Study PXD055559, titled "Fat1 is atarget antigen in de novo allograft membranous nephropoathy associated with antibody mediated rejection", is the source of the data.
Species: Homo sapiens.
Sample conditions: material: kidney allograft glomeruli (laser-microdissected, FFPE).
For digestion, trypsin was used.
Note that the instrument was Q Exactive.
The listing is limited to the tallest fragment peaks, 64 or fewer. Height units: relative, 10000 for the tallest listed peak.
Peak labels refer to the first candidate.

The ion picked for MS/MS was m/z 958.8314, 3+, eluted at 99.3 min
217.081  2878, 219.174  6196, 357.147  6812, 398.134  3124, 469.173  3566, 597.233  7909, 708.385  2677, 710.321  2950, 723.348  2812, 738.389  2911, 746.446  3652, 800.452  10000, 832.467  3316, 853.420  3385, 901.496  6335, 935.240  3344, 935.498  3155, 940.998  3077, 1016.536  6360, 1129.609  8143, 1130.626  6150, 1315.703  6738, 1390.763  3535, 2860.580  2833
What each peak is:
800.452,y8
901.496,y9 +T
1016.536,y10 +D
1129.609,y11 +I
1315.703,y13 +SV
398.134,b3 +FVC(+47.98)
469.173,b4 +A
597.233,b5 +Q
710.321,b6 +L
1130.626,y22-H2O^2+
217.081,internal ES
Candidate peptides:
- FVC(+47.98)AQLPNPVLESISVIDTPGILSGEK [40%]